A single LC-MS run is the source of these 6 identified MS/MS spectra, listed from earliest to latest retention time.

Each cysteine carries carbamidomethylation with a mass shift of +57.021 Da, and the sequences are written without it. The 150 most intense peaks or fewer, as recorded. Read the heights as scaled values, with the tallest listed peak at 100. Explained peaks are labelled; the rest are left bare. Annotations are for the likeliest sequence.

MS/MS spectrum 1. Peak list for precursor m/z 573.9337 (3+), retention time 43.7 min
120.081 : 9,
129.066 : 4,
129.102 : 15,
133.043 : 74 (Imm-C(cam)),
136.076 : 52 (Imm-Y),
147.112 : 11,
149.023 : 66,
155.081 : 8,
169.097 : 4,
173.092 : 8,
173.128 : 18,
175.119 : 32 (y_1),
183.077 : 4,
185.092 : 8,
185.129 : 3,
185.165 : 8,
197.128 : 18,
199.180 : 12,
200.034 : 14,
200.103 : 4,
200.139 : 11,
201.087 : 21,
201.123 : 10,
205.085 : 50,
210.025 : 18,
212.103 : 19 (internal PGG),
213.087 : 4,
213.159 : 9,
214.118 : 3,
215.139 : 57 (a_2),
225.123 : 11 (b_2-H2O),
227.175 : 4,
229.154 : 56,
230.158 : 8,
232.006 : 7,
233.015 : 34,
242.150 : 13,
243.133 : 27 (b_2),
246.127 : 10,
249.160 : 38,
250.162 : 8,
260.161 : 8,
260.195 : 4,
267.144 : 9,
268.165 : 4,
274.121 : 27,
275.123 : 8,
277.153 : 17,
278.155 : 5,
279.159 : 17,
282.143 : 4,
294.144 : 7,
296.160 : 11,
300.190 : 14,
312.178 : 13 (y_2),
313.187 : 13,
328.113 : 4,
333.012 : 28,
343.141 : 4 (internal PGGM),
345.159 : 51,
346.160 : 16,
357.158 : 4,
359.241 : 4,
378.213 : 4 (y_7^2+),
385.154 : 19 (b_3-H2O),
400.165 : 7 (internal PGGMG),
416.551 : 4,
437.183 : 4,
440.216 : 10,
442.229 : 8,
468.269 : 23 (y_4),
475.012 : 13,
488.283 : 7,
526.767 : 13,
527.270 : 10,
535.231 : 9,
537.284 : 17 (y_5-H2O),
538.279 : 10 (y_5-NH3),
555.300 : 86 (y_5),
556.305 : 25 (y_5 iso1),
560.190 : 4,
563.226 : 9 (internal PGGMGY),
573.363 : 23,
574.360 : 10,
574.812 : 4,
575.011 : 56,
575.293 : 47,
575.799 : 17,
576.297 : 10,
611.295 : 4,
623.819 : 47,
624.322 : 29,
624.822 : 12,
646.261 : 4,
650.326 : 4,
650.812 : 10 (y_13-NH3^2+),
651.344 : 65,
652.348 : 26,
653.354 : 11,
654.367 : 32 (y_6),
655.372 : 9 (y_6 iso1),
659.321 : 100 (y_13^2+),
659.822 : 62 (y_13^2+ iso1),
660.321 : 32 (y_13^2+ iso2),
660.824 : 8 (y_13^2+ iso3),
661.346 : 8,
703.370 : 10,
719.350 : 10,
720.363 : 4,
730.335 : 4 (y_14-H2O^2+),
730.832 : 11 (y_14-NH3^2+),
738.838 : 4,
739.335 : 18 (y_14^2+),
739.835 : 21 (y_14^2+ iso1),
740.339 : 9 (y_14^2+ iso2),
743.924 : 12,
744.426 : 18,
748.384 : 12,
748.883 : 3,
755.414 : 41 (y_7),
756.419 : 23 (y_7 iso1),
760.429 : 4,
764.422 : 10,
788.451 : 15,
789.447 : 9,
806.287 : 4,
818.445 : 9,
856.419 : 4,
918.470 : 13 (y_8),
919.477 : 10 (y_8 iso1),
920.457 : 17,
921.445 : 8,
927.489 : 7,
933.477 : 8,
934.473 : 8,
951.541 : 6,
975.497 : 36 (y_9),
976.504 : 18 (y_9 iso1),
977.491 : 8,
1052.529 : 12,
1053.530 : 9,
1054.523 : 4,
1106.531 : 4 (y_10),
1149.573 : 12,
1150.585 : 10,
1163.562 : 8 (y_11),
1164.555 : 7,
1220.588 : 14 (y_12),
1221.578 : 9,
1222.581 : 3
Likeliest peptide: EICPGGMGYTVSGVHR
Conf.: 99%
Modified residues: only the fixed ones
Explained intensity: 40%
Source protein: Latent-transforming growth factor beta-binding protein 1 (LTBP1, Q14766)
Protein's organism: Homo sapiens
Order not shown by the fragments: E1-I2, G13-V14

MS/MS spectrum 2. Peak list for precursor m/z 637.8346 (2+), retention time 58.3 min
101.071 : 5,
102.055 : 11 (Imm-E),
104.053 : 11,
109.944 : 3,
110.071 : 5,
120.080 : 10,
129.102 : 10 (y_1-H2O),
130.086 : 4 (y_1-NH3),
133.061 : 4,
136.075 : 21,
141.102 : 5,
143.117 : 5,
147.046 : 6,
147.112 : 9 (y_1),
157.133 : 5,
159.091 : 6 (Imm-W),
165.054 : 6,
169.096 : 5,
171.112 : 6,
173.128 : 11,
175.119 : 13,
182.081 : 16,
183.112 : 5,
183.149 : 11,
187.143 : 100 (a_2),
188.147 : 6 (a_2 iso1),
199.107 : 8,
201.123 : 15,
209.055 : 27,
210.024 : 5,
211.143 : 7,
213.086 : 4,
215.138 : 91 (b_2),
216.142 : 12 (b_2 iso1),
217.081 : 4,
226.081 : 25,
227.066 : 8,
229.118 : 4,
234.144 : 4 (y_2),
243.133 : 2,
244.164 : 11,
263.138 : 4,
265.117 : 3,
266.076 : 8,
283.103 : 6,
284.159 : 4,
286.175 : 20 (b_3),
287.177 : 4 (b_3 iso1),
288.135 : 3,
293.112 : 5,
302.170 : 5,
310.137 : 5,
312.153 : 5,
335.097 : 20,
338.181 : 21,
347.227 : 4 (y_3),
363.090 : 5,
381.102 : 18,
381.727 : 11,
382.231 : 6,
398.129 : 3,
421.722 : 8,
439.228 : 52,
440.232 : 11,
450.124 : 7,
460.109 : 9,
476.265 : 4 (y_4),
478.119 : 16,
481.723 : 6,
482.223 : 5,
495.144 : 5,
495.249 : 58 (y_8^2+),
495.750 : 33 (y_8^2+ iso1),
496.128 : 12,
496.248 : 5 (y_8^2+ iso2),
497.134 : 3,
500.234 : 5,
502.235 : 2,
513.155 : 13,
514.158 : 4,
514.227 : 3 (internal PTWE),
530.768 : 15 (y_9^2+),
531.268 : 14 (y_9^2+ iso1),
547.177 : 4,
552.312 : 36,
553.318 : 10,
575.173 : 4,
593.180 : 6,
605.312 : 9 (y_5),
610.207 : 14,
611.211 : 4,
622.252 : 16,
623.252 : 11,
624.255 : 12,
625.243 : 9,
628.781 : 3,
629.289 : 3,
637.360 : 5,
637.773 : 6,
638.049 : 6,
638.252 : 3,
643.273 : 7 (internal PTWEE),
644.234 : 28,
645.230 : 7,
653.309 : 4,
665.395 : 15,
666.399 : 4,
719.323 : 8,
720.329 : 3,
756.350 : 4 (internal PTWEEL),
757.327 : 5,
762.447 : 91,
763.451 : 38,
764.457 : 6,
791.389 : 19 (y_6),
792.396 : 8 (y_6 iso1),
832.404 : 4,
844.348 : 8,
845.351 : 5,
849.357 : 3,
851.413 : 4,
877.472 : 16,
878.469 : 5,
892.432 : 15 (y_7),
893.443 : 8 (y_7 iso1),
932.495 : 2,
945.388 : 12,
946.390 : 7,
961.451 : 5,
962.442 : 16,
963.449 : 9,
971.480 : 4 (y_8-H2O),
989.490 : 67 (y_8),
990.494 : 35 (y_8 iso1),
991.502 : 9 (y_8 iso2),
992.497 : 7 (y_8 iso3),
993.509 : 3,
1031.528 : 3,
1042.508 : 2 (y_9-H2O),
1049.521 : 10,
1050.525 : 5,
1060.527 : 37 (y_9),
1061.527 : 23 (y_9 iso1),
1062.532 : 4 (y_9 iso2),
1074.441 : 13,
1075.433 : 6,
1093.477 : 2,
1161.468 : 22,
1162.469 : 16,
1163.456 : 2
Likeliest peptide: TLAPTWEELSK
Conf.: 99%
Modified residues: none
Explained intensity: 38%
Source protein: Thioredoxin domain-containing protein 5 (TXNDC5, Q8NBS9)
Protein's organism: Homo sapiens
Order not shown by the fragments: T1-L2

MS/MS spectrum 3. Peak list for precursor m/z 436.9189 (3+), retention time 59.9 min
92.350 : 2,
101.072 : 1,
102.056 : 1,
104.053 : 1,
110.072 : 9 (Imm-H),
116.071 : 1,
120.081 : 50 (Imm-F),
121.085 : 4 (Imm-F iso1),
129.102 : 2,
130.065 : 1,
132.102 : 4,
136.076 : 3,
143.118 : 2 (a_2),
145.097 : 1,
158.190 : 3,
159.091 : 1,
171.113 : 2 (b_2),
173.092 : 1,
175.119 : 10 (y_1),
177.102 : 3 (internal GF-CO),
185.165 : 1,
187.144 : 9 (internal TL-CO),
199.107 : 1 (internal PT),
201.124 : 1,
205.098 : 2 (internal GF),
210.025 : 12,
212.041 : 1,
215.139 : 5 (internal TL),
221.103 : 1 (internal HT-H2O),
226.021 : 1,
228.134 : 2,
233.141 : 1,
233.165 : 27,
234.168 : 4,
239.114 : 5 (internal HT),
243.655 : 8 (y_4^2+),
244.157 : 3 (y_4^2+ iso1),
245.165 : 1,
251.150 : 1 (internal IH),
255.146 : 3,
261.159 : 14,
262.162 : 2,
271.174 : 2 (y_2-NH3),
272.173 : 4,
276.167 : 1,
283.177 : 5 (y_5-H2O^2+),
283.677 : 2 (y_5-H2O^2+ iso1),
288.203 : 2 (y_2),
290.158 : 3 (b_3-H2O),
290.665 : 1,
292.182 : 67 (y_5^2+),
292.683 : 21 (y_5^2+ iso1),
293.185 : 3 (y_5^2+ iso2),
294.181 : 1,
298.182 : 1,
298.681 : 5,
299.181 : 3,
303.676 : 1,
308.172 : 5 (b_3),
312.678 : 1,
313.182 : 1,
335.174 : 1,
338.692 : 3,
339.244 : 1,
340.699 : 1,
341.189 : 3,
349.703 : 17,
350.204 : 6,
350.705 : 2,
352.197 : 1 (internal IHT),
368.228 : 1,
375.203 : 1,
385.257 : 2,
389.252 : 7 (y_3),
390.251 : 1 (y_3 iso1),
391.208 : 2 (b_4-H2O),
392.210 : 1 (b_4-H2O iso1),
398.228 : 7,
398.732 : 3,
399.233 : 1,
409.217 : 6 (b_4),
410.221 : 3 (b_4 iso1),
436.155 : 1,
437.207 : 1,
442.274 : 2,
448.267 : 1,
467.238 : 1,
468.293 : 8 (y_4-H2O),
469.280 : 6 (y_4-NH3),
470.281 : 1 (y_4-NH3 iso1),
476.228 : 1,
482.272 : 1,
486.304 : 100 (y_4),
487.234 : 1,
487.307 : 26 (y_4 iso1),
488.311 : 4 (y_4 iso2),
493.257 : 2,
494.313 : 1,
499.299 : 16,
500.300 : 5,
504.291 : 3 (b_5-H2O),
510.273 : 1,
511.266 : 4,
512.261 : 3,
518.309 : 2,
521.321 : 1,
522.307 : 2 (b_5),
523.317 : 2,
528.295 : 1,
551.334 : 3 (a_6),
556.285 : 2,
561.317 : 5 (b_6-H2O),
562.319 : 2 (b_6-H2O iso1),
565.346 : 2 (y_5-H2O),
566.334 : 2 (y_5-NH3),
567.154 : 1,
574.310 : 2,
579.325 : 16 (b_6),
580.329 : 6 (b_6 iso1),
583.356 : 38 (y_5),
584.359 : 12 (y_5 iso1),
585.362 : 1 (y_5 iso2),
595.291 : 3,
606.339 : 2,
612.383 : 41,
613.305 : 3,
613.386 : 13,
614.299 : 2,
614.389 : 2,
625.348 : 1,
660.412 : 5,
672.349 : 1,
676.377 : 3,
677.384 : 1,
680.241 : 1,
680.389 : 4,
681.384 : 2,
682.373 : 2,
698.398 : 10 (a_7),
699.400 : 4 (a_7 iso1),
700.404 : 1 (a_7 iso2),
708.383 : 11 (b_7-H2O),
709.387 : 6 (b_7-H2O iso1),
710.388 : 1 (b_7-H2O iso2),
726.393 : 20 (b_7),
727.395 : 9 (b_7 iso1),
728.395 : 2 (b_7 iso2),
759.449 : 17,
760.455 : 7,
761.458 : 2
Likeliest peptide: GIHTLGFPPTIR
Conf.: 99%
Modified residues: none
Explained intensity: 63%
Source protein: Stromelysin-2 (MMP10, P09238)
Protein's organism: Homo sapiens
Order not shown by the fragments: G1-I2

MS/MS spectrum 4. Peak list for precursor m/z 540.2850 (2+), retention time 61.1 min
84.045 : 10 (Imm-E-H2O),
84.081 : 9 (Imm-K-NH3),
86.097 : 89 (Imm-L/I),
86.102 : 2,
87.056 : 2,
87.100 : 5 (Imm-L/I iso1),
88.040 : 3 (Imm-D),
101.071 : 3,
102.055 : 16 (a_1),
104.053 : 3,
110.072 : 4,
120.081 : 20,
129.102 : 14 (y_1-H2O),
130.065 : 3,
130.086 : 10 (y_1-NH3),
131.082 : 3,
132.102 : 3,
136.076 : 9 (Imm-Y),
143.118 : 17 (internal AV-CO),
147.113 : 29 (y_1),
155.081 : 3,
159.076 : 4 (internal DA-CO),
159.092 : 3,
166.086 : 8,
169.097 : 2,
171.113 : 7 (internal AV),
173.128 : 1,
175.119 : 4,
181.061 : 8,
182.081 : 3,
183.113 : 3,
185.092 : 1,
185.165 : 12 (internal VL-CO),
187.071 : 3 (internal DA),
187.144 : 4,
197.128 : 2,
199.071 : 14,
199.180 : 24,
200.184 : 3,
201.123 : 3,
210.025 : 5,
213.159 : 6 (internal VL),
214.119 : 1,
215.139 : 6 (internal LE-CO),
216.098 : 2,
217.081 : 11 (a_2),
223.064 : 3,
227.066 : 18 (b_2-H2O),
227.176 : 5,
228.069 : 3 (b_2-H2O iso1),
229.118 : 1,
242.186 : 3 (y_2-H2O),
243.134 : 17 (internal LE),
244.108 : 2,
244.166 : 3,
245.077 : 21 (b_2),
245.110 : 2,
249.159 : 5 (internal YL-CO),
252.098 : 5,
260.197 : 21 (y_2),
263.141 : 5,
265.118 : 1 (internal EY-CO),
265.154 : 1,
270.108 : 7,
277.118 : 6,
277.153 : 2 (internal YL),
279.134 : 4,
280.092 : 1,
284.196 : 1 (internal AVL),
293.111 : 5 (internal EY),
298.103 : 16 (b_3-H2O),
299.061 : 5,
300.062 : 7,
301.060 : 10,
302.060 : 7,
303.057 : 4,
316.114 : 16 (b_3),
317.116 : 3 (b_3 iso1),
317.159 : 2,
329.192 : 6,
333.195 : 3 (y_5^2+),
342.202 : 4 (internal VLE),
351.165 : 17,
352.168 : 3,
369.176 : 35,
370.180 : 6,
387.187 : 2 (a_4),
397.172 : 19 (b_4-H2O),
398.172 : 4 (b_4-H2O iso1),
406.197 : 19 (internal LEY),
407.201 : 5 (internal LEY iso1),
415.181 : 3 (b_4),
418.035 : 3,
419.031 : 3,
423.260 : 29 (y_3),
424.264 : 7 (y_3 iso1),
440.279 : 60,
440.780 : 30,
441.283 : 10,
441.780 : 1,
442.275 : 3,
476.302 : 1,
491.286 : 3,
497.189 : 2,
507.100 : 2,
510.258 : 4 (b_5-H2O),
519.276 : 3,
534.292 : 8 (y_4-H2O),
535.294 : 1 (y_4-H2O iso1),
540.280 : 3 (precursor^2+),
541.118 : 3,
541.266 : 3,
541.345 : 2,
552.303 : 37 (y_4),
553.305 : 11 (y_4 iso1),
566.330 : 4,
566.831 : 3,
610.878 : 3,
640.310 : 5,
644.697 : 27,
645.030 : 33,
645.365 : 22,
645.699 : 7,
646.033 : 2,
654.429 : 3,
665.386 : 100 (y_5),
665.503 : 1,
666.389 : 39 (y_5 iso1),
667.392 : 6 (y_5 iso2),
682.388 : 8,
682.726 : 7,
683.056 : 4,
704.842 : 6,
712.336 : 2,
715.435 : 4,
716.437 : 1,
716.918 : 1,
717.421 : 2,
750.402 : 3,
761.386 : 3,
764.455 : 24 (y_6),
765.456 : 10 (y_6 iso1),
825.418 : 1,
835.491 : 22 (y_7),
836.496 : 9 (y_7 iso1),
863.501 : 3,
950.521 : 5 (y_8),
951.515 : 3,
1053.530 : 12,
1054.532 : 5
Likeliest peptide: EDAVLEYLK
Conf.: 99%
Modified residues: none
Explained intensity: 56%
Source protein: Moesin (MSN, P26038)
Protein's organism: Homo sapiens
Order not shown by the fragments: none

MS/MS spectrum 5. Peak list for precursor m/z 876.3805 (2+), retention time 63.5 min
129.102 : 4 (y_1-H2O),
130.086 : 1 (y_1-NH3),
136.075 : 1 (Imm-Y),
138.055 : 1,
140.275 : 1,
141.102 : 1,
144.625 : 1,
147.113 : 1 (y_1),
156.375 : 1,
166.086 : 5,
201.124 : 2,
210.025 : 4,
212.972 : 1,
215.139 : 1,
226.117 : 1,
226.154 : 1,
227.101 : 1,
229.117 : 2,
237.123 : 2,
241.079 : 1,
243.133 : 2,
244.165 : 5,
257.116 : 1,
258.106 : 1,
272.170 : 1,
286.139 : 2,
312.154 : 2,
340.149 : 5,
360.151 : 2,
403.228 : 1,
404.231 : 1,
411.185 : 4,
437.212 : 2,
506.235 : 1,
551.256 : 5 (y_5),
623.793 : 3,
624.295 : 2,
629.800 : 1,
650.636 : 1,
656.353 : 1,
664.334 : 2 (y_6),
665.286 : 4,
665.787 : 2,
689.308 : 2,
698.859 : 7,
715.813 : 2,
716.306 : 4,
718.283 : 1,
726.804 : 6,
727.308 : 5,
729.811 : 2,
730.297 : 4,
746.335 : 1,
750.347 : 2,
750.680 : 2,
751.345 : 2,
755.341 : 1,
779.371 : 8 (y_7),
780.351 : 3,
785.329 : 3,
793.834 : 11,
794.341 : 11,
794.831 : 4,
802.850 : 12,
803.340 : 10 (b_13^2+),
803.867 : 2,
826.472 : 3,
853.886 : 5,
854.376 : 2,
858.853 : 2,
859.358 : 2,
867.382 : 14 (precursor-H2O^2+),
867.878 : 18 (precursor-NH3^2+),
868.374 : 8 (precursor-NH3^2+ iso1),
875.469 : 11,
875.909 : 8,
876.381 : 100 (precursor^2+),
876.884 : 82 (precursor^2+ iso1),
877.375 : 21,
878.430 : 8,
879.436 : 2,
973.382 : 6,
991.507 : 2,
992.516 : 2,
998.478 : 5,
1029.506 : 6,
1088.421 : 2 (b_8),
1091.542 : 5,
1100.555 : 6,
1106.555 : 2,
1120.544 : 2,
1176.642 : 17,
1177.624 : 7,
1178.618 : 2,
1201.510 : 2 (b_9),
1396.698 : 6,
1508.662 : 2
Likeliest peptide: CYMYQARDLAAM[Oxidation]DK
Conf.: 85%
Modified residues: oxidation on M12
Explained intensity: 47%
Source protein: Dysferlin (DYSF, O75923)
Protein's organism: Homo sapiens
Order not shown by the fragments: C1-R7, A10-D13

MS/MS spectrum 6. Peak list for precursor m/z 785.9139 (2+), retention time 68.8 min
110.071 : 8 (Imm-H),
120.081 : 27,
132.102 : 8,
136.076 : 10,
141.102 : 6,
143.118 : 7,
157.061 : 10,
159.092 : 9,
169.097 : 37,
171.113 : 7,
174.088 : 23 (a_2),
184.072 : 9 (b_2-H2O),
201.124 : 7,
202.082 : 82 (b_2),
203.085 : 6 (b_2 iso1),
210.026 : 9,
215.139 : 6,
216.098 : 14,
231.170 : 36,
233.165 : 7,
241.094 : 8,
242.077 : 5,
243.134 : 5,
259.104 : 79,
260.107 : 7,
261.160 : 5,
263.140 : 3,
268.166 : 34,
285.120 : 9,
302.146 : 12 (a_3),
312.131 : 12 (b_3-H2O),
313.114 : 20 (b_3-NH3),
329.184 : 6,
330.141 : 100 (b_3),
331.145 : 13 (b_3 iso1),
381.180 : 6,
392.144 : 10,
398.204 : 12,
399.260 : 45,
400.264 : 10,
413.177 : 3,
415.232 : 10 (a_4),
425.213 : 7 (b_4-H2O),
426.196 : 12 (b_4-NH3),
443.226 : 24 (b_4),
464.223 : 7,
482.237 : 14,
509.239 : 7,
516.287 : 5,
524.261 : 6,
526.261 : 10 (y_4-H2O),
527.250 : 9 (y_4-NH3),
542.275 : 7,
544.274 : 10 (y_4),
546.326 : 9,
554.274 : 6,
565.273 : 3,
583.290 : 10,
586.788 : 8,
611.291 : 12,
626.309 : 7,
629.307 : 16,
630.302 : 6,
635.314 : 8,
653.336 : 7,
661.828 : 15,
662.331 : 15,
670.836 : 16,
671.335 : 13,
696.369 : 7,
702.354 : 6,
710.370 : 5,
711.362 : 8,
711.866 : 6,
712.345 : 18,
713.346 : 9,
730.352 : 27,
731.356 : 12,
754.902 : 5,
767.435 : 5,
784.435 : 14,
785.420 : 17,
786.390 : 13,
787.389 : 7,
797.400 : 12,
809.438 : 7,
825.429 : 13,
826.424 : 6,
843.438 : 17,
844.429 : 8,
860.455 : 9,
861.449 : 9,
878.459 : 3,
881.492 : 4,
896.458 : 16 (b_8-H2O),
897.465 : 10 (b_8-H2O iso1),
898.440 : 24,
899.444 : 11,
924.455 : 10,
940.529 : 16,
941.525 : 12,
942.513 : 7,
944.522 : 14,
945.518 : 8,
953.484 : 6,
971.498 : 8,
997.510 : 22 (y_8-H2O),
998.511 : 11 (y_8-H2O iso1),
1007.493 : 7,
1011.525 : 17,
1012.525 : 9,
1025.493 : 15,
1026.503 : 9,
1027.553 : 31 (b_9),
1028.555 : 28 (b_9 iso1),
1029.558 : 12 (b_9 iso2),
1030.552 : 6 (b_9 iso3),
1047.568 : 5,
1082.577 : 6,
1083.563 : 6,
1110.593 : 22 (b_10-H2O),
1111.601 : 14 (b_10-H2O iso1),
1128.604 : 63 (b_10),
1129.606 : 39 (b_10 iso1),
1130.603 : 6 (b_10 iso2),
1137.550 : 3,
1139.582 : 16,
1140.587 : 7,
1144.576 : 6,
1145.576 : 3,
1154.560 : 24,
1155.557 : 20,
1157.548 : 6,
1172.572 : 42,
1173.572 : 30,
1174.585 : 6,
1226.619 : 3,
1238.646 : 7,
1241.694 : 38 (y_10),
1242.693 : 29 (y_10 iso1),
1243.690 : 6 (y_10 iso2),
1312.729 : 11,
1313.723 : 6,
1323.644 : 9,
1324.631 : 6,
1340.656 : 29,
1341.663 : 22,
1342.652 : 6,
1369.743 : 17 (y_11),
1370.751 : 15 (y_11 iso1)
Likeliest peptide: SNQLLQVMLTMHR
Conf.: 90%
Modified residues: none
Explained intensity: 36%
Source protein: RAS guanyl-releasing protein 1 (RASGRP1, O95267)
Protein's organism: Homo sapiens
Order not shown by the fragments: S1-N2, L5-L9, M11-R13

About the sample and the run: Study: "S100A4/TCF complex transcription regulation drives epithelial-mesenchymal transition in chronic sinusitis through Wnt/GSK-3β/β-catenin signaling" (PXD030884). organism=Homo sapiens. Label-free proteomic comparison of nasal mucosal tissue from patients with chronic rhinosinusitis and matched non-CRS control subjects, to find differentially expressed proteins linked to epithelial-mesenchymal transition. Only one CRS patient run is present in this deposit. Recorded for this sample: material: nasal mucosa tissue; clinical group: chronic rhinosinusitis. The protease used was trypsin. Mass spectrometer: Q Exactive HF. Fragmentation method: HCD.